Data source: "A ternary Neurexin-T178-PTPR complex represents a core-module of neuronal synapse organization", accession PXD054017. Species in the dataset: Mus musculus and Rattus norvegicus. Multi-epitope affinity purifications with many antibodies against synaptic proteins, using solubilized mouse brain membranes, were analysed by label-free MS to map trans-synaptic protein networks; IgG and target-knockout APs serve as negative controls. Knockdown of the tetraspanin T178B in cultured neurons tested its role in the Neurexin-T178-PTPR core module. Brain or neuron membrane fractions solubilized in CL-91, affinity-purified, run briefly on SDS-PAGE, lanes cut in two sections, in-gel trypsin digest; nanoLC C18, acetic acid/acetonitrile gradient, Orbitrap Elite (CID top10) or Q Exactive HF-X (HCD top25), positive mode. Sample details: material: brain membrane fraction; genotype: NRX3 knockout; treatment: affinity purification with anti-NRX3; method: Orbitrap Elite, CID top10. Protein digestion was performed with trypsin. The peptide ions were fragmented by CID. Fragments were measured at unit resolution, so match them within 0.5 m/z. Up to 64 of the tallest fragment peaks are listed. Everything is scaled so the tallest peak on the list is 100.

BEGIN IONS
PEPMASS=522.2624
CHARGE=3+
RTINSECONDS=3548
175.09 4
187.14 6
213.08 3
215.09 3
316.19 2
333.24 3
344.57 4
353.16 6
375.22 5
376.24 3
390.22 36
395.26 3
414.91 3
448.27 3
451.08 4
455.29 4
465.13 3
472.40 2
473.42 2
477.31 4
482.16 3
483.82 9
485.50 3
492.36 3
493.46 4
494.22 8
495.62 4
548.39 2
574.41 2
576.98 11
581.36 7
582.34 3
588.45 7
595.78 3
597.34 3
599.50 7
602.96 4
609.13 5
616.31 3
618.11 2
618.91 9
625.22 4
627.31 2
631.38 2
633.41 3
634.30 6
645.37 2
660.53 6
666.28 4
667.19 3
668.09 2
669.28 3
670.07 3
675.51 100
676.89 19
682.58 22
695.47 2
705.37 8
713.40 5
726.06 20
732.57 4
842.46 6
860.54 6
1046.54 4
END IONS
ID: VLSIGEGGFWEGSAR (99%)
Mods: none | Theoretical neutral mass: 1563.7682 Da | Intensity explained: 32% | Cleavages seen: 12 of 14 | Precursor neutral mass: 1563.765 Da
Marked peaks:
* 175.09 = y1
* 333.24 = y3
* 390.22 = y4
* 705.37 = y6
* 455.29 = y8++
* 483.82 = y9++
* 548.39 = y10++
* 576.98 = y11++
* 633.41 = y12++
* 676.89 = y13++
* 599.50 = b6
* 713.40 = b8
* 860.54 = b9
* 1046.54 = b10
* 316.19 = y3-NH3
* 395.26 = b4-H2O
* 581.36 = b6-H2O
* 842.46 = b9-H2O
* 582.34 = b6-H2O M+1